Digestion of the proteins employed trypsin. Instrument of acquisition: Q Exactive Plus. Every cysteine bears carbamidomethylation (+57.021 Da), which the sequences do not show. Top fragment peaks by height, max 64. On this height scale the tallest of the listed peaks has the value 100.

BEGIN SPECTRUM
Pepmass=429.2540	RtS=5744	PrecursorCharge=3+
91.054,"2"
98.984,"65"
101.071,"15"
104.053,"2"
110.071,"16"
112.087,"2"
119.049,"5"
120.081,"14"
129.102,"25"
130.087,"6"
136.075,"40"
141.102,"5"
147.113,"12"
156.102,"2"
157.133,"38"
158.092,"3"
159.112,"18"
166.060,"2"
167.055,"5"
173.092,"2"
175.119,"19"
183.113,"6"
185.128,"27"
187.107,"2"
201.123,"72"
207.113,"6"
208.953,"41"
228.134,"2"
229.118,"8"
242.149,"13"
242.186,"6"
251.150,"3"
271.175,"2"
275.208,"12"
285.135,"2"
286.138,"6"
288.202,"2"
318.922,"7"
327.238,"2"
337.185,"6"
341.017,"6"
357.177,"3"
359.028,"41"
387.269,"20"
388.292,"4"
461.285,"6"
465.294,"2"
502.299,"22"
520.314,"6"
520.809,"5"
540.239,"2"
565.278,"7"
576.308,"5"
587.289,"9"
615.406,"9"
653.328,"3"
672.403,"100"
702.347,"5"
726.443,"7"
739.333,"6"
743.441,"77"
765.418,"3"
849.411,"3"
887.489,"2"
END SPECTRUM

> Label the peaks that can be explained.
y1+ +K = 147.113, y2+ +K = 275.208, y3+ +L = 388.292, y8++ = 465.294, b2+ +DL = 229.118, b3+ +Q = 357.177, y1-H2O+ = 129.102, y1-NH3+ = 130.087, y9-H2O++ = 520.314, y9-NH3++ = 520.809, b6-H2O+ = 653.328, a2+ = 201.123, Imm-Q = 101.071

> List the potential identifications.
DLQSVQNLLKK
Assignment confidence: very high

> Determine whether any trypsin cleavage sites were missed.
1, located after K10.